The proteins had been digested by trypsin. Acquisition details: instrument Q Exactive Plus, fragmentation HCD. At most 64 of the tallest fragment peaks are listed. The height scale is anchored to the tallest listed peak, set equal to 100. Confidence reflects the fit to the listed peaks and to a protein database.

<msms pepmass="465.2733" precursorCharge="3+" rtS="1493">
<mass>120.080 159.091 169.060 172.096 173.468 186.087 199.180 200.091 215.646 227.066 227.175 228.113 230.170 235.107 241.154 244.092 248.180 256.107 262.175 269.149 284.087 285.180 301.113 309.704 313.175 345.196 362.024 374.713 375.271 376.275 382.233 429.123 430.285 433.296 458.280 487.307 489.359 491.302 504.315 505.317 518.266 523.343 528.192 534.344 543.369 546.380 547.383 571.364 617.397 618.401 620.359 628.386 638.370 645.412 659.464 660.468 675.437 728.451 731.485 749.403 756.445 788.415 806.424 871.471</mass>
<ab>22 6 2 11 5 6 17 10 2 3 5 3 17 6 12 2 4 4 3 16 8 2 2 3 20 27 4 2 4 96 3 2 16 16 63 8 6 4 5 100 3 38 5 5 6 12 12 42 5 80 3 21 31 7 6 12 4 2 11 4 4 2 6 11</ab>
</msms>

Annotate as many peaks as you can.
376.275,y1
523.343,y2
262.175,y2++
638.370,y3
345.196,b1
458.280,b2
571.364,b3
628.386,b4
756.445,b5
871.471,b6
620.359,y3-H2O
749.403,y4-NH3
374.713,y4-H2O++
806.424,y5-NH3
430.285,a2
543.369,a3
728.451,a5
186.087,int GQ
199.180,int IL-CO
227.175,int IL
244.092,int QD
301.113,int GQD
120.080,imm. F
230.170,whole tag

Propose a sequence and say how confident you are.
[TMT6plex]-DILGQDFK[TMT6plex]
Conf.: 0.99

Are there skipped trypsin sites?
No site was missed.

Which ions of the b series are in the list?
b1, b2, b3, b4, b5 and b6.